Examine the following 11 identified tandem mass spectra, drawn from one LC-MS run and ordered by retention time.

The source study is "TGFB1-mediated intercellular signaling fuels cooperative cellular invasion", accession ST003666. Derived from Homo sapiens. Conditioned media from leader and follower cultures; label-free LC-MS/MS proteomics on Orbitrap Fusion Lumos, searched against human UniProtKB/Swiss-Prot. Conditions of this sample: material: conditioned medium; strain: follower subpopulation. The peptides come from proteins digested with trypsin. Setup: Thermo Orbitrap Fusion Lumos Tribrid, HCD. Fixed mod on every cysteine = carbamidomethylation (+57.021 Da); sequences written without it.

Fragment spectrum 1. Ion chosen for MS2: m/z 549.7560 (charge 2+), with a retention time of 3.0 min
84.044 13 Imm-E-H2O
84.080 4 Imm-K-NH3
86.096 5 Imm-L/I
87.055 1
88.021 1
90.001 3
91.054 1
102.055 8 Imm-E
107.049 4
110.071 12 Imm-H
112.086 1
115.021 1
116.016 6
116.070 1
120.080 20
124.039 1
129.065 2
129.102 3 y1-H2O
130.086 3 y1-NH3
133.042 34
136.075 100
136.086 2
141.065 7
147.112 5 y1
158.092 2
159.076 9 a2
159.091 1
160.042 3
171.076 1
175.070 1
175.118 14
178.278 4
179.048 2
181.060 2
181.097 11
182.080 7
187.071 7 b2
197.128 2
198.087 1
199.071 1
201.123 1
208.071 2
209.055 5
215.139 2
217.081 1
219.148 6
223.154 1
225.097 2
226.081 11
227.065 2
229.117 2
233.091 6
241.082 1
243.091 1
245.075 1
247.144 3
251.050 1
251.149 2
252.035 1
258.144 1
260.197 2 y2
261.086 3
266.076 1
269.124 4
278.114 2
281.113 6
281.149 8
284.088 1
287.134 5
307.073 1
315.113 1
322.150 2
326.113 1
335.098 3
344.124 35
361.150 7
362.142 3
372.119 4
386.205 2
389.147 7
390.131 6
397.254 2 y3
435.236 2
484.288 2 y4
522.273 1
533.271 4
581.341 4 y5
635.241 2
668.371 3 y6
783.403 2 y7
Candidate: GEEDSPSHIK
Confidence: fairly confident
Order not fixed by the main ion series: G1-E2

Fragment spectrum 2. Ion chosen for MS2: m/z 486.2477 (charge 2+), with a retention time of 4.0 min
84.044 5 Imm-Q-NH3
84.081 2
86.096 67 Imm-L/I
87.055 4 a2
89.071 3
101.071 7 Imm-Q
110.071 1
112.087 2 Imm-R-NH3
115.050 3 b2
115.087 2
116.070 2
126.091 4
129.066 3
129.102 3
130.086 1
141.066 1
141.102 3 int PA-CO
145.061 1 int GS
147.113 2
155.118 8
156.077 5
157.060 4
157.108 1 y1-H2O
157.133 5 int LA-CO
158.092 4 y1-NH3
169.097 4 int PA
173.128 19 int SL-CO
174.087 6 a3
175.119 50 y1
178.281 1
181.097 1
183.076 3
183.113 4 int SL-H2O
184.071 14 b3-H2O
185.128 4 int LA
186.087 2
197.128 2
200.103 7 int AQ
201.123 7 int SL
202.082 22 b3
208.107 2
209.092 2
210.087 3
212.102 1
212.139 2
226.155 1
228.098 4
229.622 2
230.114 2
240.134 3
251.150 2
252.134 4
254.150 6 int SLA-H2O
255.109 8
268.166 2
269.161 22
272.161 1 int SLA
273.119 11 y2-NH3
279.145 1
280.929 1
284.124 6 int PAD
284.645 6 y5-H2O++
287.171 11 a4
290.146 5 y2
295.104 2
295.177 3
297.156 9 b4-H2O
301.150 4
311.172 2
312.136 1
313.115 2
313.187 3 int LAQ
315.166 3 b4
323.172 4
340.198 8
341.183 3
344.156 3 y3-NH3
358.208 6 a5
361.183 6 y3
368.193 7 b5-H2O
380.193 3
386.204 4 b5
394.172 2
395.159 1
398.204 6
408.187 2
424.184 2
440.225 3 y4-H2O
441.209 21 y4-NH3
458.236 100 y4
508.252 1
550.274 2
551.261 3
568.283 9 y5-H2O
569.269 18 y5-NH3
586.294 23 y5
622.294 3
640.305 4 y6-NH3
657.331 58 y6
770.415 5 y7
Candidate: GGSLAQPADR
Confidence: confident
Order not fixed by the main ion series: none

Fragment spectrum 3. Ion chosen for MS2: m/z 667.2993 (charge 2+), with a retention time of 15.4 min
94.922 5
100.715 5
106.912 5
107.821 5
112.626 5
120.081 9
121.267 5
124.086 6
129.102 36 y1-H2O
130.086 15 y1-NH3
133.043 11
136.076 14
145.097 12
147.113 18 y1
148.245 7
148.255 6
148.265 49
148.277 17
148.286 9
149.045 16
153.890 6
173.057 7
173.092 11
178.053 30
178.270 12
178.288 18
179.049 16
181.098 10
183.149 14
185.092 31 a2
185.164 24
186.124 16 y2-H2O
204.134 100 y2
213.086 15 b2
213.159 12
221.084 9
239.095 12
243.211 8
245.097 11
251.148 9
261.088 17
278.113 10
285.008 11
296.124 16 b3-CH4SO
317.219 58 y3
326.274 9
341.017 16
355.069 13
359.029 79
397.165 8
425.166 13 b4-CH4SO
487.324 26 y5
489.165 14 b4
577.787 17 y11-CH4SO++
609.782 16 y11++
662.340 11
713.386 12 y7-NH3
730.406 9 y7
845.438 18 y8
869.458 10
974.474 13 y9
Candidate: DPM[+15.9949]EDQDGLLGK
Confidence: confident
Order not fixed by the main ion series: Q6-D7, G8-L9

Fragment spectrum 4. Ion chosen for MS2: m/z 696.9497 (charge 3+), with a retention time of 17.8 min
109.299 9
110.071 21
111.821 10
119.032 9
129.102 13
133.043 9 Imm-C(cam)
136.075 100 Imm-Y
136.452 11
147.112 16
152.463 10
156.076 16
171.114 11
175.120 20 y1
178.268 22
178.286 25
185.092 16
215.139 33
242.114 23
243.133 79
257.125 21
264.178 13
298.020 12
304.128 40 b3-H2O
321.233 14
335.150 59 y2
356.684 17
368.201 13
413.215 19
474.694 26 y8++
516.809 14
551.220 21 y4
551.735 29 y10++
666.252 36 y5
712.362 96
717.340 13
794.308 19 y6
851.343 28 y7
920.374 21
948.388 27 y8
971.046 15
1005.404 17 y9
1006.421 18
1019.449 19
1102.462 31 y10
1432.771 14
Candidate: GTYLYNDCPGPGQDTDCR
Confidence: confident
Order not fixed by the main ion series: G1-C8, T15-D16

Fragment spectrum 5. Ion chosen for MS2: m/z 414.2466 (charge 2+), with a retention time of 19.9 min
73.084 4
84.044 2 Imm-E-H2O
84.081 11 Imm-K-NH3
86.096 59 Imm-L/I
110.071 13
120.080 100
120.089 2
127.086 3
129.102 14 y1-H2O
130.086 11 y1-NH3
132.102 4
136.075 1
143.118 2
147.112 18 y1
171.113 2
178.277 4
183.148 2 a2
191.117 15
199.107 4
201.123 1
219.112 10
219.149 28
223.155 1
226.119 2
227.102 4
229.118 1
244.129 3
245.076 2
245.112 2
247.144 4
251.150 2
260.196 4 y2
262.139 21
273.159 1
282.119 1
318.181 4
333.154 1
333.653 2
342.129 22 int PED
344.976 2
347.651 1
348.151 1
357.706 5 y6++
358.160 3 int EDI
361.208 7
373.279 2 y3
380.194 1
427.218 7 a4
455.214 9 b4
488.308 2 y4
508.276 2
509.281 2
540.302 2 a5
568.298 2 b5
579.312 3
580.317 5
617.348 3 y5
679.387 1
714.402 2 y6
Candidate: IPEDILK
Confidence: confident
Order not fixed by the main ion series: none

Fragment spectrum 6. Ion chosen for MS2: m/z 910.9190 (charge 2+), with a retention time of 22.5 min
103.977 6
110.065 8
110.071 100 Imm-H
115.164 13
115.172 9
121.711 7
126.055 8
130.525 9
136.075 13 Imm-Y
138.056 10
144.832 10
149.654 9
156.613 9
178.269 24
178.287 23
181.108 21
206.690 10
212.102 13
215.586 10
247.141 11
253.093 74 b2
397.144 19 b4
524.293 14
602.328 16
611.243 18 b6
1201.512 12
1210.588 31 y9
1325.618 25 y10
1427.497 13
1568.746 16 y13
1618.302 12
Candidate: HDGSVDFNRPWEAYK
Confidence: fairly confident
Order not fixed by the main ion series: H1-D2, G3-S4, F7-K15

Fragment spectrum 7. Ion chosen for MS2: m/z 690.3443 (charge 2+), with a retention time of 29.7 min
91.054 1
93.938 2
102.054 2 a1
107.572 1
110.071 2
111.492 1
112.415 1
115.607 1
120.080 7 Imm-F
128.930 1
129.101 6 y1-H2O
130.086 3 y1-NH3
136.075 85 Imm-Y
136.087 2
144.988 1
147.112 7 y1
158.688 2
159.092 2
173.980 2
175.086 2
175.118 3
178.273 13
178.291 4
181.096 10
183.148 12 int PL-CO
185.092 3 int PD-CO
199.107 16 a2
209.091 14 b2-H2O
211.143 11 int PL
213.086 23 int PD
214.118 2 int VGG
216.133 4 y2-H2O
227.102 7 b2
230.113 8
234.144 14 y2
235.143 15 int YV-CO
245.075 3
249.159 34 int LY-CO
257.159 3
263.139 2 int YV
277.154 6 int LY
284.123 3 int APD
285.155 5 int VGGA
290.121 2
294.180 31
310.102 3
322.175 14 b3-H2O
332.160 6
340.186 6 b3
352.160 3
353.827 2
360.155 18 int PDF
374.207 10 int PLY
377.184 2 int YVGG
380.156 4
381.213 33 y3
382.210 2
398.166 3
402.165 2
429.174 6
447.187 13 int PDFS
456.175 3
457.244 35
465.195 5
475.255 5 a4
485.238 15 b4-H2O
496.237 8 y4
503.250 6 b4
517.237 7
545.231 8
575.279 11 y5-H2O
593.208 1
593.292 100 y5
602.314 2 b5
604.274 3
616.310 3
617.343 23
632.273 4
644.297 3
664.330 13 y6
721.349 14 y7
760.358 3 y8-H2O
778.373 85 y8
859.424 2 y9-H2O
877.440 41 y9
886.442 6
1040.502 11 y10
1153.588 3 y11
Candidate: EPLYVGGAPDFSK
Confidence: confident
Order not fixed by the main ion series: E1-P2

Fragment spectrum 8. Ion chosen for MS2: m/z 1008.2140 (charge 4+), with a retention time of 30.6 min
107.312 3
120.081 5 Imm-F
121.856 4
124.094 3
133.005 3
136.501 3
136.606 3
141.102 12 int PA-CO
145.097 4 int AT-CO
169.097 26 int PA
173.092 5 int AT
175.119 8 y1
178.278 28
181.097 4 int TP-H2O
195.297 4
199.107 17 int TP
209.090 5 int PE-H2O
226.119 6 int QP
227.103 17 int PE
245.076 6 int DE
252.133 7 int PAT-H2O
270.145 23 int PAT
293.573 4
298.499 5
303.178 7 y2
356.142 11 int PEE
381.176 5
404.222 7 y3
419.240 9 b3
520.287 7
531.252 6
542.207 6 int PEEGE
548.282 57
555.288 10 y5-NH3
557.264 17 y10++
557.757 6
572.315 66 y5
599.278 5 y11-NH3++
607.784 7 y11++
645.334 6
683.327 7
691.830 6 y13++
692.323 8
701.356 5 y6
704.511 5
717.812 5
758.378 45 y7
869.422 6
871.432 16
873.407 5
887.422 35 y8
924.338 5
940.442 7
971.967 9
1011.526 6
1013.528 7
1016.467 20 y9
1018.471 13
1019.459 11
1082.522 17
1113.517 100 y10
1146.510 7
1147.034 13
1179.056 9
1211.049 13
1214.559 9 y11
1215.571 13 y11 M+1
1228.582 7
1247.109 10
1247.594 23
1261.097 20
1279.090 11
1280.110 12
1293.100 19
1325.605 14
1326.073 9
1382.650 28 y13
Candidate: RYVQPPEM[+15.9949]IGPM[+15.9949]RPEQFSDEVEPATPEEGEPATQR
Confidence: fairly confident
Order not fixed by the main ion series: R1-V3, Q4-E22, P23-A24, P31-A32

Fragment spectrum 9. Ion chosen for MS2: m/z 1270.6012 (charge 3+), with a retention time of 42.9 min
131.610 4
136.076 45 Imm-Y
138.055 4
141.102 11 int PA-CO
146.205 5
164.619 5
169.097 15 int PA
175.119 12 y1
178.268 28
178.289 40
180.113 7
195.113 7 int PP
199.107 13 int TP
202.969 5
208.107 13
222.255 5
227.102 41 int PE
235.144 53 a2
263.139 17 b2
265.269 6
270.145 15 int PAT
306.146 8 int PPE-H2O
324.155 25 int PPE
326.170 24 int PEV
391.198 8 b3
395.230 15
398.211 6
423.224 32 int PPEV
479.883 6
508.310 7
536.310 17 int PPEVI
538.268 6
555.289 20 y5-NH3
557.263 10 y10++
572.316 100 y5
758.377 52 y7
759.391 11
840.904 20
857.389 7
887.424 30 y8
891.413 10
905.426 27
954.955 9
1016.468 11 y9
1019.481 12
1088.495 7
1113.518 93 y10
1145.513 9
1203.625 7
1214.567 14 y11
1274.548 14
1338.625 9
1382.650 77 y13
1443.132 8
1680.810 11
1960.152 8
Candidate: YVQPPEVIGPMRPEQFSDEVEPATPEEGEPATQR
Confidence: fairly confident
Order not fixed by the main ion series: Y1-V2, P4-E21, P22-A23, G28-E29, P30-Q33

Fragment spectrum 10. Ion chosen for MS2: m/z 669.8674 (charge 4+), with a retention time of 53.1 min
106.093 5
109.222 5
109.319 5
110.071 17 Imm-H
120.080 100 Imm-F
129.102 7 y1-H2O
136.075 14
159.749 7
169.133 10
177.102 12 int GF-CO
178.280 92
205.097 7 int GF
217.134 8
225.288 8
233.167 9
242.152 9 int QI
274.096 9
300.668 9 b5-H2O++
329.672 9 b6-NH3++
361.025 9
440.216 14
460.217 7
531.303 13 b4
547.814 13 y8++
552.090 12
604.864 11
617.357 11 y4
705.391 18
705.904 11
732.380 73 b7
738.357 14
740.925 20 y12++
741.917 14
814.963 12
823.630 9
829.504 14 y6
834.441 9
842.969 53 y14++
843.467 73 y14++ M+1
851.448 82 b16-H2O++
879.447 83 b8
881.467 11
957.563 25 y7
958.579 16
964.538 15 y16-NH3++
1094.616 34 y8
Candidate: RFLNSGGFIGFATTIHQIVRQWK
Confidence: fairly confident
Order not fixed by the main ion series: R1-N4, S5-G7, G10-F11, A12-I15, I18-V19, R20-K23

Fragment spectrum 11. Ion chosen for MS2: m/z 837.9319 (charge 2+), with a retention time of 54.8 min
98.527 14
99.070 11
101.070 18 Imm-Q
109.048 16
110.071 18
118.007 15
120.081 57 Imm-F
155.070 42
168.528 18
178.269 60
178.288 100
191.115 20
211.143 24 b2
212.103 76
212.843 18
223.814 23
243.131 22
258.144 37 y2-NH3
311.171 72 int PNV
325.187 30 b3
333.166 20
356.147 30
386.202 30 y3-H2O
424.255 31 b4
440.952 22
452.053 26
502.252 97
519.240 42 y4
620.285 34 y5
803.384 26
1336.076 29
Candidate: LPNVLEEFITDEQK
Confidence: fairly confident
Order not fixed by the main ion series: L1-P2, L5-I9, D11-K14